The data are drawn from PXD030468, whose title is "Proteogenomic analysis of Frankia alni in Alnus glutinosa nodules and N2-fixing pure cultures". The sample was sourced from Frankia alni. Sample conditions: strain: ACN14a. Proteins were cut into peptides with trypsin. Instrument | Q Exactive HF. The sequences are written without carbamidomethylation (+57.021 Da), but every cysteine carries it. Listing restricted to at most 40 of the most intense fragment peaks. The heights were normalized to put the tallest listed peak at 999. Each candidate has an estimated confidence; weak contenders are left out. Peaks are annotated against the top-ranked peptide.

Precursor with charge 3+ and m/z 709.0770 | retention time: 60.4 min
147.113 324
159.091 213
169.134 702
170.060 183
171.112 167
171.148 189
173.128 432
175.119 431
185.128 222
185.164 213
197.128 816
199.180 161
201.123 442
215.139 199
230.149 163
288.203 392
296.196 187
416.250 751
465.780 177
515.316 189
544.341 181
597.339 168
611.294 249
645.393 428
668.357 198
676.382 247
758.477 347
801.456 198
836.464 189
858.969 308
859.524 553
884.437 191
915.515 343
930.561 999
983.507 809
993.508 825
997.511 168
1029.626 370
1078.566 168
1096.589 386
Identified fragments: y9 930.561 | b2 197.128 | b10 983.507 | y4 416.250 | a2 169.134 | y8 859.524 | internal VT 201.123 | internal VT-CO 173.128 | y6 645.393 | b11 1096.589 | y10 1029.626 | y7 758.477 | y18^2+ 915.515 | y1 147.113 | y17^2+ 858.969 | internal TL 215.139 | y16^2+ 801.456 | b7 668.357 | y10^2+ 515.316 | b3 296.196 | y5 544.341 | y9^2+ 465.780 | internal VA 171.112 | y2-H2O 230.149
Suggested sequence: VPVLDGSVTDLVATLTKPATK (99%)
Explained intensity: 70%
Bond coverage: 14 of 20
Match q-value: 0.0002
Protein match: Glyceraldehyde-3-phosphate dehydrogenase A (gapA, Q0RH05)
Location: 236-256
Organism: Frankia alni
Neutral mass: 2124.209 Da
Residues whose order the peaks leave open: V1-P2, G6-S7, V8-D10, P18-T20